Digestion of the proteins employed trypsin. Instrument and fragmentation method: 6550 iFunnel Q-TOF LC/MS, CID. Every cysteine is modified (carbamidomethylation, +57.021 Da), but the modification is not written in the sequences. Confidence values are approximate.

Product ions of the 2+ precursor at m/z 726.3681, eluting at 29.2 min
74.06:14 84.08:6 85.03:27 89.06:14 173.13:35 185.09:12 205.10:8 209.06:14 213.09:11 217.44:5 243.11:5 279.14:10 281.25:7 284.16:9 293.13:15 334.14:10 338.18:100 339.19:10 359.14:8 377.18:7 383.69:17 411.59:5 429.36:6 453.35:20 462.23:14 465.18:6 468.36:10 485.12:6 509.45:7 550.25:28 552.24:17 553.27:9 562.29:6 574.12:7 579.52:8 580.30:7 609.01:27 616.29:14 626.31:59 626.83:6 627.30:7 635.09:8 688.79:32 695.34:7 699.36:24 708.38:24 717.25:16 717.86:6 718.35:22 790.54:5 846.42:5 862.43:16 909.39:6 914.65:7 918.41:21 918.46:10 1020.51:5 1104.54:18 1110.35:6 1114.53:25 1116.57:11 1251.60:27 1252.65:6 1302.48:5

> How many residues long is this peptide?
Its length is 13 residues.

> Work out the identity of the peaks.
  338.18 y2 +YR
  550.25 y4 +PD
  862.43 y7 +PSK
  1104.54 y10 +GGQ
  1251.60 y11 +F
  626.31 y11^2
  462.23 b5
  1114.53 b11
  173.13 a2
  717.86 prec-17^2

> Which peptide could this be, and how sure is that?
TVFGGQPSKPDYR
Confidence in the match: very strong
Alternative assignments: none

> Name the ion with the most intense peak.
Peak at m/z 338.18, assigned y2: the last 2 residues (YR), charge 1+.

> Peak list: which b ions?
b5 and b11.

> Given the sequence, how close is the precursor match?
The deviation from the calculated m/z of 726.3675 is +0.8 ppm.